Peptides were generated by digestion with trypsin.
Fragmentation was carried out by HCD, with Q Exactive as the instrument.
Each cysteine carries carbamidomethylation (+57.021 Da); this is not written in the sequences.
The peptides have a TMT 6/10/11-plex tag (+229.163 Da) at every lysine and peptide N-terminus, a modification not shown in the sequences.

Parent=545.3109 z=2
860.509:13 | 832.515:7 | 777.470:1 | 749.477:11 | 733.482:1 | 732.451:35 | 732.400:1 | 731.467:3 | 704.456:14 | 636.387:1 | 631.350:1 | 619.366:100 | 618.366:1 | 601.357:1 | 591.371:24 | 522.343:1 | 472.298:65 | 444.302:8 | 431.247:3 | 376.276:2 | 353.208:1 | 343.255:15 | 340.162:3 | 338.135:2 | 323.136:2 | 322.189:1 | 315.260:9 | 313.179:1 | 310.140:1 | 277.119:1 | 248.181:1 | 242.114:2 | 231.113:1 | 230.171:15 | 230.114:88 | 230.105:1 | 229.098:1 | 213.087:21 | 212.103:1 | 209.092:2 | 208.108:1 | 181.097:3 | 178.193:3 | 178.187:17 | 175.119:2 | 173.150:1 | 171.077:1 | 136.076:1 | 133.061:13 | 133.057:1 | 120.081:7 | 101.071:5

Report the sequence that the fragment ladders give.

The precursor at m/z 545.3109, charge 2+, has a neutral mass of 1088.607 Da.

With a proton (1.007) as the starting point, the b ladder from the N-terminus reads:
b1 343.255: +342.248 = L/I with the terminal +229.16
b2 472.298: +129.043 = E
b3 619.366: +147.068 = F
b4 732.451: +113.085 = L/I
b5 860.509: +128.058 = Q
What remains between the final b ion and the whole peptide (MH+, less water)? 211.09 = a gap (could be N + P, in either order)

Combined: LEFLQ<gap 211.09>. These steps give only the mass of each gap. Read L as L or I.

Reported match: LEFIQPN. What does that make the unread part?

PN accounts for the 211.09 gap (calc. 211.096).
Its calculated mass is 1088.607 Da, and the precursor gives 1088.607.

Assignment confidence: 99%
Peak labels: [(133.061, "y1"), (230.114, "y2"), (343.255, "b1"), (472.298, "b2"), (619.366, "b3"), (732.451, "b4"), (860.509, "b5"), (212.103, "y2-H2O"), (213.087, "y2-NH3"), (340.162, "y3-H2O"), (601.357, "b3-H2O"), (315.260, "a1"), (444.302, "a2"), (591.371, "a3"), (704.456, "a4"), (832.515, "a5"), (277.119, "int. EF"), (101.071, "Q immonium"), (120.081, "F immonium"), (230.171, "cleaved tag")]